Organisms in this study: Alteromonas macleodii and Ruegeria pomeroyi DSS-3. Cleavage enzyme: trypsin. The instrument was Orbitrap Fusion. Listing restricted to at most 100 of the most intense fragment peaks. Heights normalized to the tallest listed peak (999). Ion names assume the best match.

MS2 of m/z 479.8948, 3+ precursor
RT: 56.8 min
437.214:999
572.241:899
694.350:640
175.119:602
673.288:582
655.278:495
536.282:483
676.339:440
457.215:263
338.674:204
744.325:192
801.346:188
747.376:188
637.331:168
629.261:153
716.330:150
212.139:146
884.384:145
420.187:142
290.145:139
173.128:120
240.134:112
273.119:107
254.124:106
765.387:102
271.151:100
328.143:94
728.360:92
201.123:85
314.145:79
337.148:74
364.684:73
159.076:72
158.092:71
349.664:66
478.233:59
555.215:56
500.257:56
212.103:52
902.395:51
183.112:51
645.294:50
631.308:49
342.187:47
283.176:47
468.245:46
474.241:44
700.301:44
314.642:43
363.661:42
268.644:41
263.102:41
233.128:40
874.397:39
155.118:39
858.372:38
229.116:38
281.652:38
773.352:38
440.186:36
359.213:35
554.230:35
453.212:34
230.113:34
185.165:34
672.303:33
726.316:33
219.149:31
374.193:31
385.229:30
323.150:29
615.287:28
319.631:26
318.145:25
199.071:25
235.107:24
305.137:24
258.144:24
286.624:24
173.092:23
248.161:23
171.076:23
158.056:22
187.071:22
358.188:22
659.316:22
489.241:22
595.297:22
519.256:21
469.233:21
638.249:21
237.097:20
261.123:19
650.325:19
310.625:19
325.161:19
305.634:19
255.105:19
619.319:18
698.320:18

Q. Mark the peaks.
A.
y1 +R 175.119
y2 +D 290.145
y3 +F 437.214
y4 +V 536.282
y4²⁺ 268.644
y5 +T 637.331
y6 +G 694.350
y7 +A 765.387
b2 +NR 271.151
b3 +A 342.187
b4 +D 457.215
b5 +D 572.241
b5²⁺ 286.624
b6 +T 673.288
b6²⁺ 337.148
b7 +A 744.325
b8 +G 801.346
b9 +T 902.395
y1-NH3 158.092
y2-NH3 273.119
y3-NH3 420.187
y4-NH3 519.256
y5-H2O 619.319
y6-H2O 676.339
y6-H2O²⁺ 338.674
y7-H2O 747.376
y7-H2O²⁺ 374.193
b2-NH3 254.124
b3-NH3 325.161
b4-NH3 440.186
b5-H2O 554.230
b5-NH3 555.215
b6-H2O 655.278
b6-H2O²⁺ 328.143
b7-H2O 726.316
b7-H2O²⁺ 363.661
b9-H2O 884.384
a6 645.294
a7 716.330
a8 773.352
a9 874.397
int. GT 159.076
int. TA 173.092
int. TV-CO 173.128
int. TV-H2O 183.112
int. AD 187.071
int. TV 201.123
int. TAG-H2O 212.103
int. TAG 230.113
int. FD-CO 235.107
int. GTV-H2O 240.134
int. GTV 258.144
int. FD 263.102

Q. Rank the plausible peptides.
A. NRADDTAGTVFDR
Confidence: 99%
Close rivals: none